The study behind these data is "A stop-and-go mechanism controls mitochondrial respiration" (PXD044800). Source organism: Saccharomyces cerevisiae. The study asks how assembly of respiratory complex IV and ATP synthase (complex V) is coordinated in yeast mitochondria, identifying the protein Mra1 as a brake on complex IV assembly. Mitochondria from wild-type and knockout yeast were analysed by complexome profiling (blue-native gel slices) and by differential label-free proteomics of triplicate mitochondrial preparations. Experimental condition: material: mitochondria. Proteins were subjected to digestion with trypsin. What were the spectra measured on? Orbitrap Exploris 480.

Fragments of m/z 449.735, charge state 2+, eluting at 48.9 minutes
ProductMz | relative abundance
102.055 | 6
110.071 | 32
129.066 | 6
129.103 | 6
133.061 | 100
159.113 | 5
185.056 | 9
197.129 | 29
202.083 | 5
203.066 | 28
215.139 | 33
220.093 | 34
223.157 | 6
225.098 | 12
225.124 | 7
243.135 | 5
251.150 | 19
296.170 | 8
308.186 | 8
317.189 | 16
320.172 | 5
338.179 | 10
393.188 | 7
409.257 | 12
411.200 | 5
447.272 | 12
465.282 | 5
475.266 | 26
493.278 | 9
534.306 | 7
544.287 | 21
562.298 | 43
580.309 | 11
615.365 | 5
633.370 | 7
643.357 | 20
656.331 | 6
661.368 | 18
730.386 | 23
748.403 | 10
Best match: EILHSVSN, 99%
Elemental formula: C38H63N11O14
Calculated mass: 897.4556 Da
Bonds covered: 5 of 7
From protein: Large ribosomal subunit protein uL4m (YML6, P51998)
Location: 279-286
Taxon: Saccharomyces cerevisiae
Measured neutral mass: 897.455 Da
Residues the ladder does not order: E1-I2, L3-H4
Peak identities:
102.055 → a1
110.071 → immonium H
133.061 → y1
202.083 → y2-H2O
203.066 → y2-NH3
215.139 → a2
220.093 → y2
223.157 → int LH-CO
225.098 → int HS
225.124 → b2-H2O
243.135 → b2
251.150 → int LH
411.200 → int HSVS
465.282 → a4
475.266 → b4-H2O
493.278 → b4
562.298 → b5-H2O
580.309 → b5
656.331 → y6
661.368 → b6-H2O
748.403 → b7-H2O